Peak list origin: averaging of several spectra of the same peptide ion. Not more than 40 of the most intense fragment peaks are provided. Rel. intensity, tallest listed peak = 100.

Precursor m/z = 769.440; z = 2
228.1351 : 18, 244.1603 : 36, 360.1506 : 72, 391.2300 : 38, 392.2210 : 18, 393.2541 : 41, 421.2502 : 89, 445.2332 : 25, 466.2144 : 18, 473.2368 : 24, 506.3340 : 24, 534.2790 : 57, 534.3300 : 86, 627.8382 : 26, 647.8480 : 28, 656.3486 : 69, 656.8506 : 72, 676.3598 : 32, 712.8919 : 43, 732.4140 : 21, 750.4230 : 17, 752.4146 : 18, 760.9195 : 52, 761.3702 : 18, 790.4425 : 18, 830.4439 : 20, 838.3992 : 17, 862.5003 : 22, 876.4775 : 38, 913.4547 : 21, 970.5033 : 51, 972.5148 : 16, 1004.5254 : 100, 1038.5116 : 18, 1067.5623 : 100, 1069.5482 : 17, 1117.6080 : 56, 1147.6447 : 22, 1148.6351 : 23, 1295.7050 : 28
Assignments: 244.1603 is y2 | 391.2300 is y3 | 676.3598 is y6 | 876.4775 is y8 | 1004.5254 is y9 | 1117.6080 is y10 | 627.8382 is y11^2 | 656.3486 is y12^2 | 712.8919 is y13^2 | 421.2502 is b4 | 534.3300 is b5 | 862.5003 is b8 | 1147.6447 is b11 | 647.8480 is b12^2 | 393.2541 is a4 | 506.3340 is a5 | 760.9195 is parent-NH3^2 | 360.1506 is internal N(+0.98)FP | 473.2368 is internal LN(+0.98)FP | 656.8506 is y12^2 iso1 | 1148.6351 is b11 iso1
Candidate: LLGHLQSLGLN(+0.98)FPK
Est. probability: 99%
Calculated monoisotopic mass: 1536.8664 Da
Bonds covered: 9 of 13
Residues whose order the peaks leave open: S7-L8, G9-N11, P13-K14

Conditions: This one is from Zea mays. Dissociation method: CID.